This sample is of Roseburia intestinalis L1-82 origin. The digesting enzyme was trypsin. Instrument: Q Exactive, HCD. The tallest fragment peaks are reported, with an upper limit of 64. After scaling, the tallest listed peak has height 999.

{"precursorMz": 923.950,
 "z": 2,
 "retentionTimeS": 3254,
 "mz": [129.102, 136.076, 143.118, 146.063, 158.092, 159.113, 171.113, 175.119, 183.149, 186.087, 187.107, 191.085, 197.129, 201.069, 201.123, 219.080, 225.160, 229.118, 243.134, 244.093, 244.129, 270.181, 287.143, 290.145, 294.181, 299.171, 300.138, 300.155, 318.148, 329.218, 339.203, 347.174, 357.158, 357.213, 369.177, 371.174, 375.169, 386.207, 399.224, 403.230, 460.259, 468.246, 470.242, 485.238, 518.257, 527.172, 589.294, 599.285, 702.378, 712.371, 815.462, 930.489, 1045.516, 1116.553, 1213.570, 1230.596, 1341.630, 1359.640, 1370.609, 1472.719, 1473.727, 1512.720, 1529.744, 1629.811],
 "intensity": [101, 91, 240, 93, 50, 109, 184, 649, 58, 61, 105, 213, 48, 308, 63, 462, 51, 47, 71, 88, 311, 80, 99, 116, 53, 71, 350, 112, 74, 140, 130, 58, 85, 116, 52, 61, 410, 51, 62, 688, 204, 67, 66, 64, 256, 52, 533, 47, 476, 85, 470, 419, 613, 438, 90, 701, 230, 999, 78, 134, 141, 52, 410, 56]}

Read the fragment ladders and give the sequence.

Taking the precursor at m/z 923.950 with its charge of 2+, we get a neutral mass of 1845.885 Da.

Reading the y ions from the C-terminus, with water plus a proton (19.018) as the start:
y1 175.119: +156.101 = R
y2 290.145: +115.026 = D
y3 403.230: +113.085 = L/I
y4 518.257: +115.027 = D
y5 589.294: +71.037 = A
y6 702.378: +113.084 = L/I
y7 815.462: +113.084 = L/I
y8 930.489: +115.027 = D
y9 1045.516: +115.027 = D
y10 1116.553: +71.037 = A
y11 1230.596: +114.043 = N
y12 1359.640: +129.044 = E
y13 1472.719: +113.079 = L/I
y14 1529.744: +57.025 = G
End of the y ladder to MH+: 317.15 = an unassigned stretch

The b ions, taken from the N-terminus, build up from a proton (1.007):
b2 219.080: +218.073 = a gap consistent with A + M(+15.99), or M + S
b3 318.148: +99.068 = V
b4 375.169: +57.021 = G

Sequence with mass gaps: (218.073 Da)VGLENADDLLADLDR. L = Leu or Ile.

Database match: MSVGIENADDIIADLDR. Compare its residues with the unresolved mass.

218.073: MS, 218.073 by calculation
Its calculated mass is 1845.878 Da, and the precursor gives 1845.885.

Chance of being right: 0.99
Interpreted peaks: int GI-CO 143.12, y(1)-NH3 158.09, int SV-CO 159.11, int GI 171.11, y(1) 175.12, int NA 186.09, int SV 187.11, a(2) 191.09, b(2)-H2O 201.07, int DI-CO 201.12, b(2) 219.08, int DI 229.12, int IE 243.13, int EN 244.09, int SVG 244.13, int VGI 270.18, y(2) 290.15, b(3)-H2O 300.14, int GIE 300.16, b(3) 318.15, a(4) 347.17, b(4)-H2O 357.16, int SVGI 357.21, b(4) 375.17, y(3)-NH3 386.21, int VGIE 399.22, y(3) 403.23, b(5)-H2O 470.24, y(4) 518.26, y(5) 589.29, b(6)-H2O 599.29, y(6) 702.38, y(7) 815.46, y(8) 930.49, y(9) 1045.52, y(10) 1116.55, y(11)-NH3 1213.57, y(11) 1230.60, y(12)-H2O 1341.63, y(12) 1359.64, y(13) 1472.72, y(13) 13C 1473.73, y(14)-NH3 1512.72, y(14) 1529.74